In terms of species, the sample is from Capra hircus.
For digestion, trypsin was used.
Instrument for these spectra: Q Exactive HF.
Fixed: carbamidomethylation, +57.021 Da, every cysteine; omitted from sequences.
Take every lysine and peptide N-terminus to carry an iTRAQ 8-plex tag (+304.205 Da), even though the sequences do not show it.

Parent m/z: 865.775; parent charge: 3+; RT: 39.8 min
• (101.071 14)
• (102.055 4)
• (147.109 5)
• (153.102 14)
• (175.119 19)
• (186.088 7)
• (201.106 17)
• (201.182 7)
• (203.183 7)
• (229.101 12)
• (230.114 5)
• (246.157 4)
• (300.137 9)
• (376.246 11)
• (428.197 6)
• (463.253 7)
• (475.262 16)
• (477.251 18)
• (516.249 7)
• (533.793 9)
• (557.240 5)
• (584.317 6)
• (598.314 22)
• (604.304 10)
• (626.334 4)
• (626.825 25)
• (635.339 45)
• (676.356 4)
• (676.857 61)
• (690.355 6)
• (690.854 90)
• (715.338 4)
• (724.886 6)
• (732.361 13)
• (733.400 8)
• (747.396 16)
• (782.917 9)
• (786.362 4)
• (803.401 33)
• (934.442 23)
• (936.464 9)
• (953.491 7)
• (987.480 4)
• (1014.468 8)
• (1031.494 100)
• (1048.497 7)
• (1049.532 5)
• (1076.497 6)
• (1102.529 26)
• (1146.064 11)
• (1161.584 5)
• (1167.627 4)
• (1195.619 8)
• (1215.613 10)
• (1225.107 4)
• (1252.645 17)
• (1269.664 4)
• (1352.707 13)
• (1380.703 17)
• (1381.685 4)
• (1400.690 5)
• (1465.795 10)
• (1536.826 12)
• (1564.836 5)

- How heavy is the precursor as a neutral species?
  Neutral mass = 3 × (m/z − 1.00728) = 2594.303 Da.

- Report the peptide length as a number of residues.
  It contains 20 residues.

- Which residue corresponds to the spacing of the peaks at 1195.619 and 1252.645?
  Observed 57.026, residue mass 57.021, matched to glycine (G).

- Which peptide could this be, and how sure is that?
  #1 AYREELEGQLAPMAQETQAR | very high

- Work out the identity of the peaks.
  - 101.07: Imm-Q
- 102.06: Imm-E
- 175.12: y1
- 186.09: internal GQ
- 201.11: internal PM-CO
- 229.10: internal PM
- 230.11: internal TQ
- 246.16: y2
- 300.14: internal APM
- 376.25: b1
- 428.20: internal PMAQ
- 475.26: y4
- 477.25: b5 2+
- 516.25: y9 2+
- 533.79: b6 2+
- 557.24: internal PMAQE
- 598.31: b7 2+
- 604.30: y5
- 626.83: b8 2+
- 690.85: b9 2+
- 715.34: y6-NH3
- 732.36: y6
- 747.40: b10 2+
- 782.92: b11 2+
- 786.36: y7-NH3
- 803.40: y7
- 934.44: y8
- 936.46: b5-NH3
- 953.49: b5
- 1014.47: y9-NH3
- 1031.49: y9
- 1102.53: y10
- 1167.63: a7
- 1195.62: b7
- 1215.61: y11
- 1252.65: b8
- 1352.71: a9
- 1380.70: b9
- 1400.69: y13
- 1536.83: a11
- 1564.84: b11

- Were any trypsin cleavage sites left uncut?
  1 in total, after R3.

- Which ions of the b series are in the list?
  b1, b5, b6, b7, b8, b9, b10 and b11.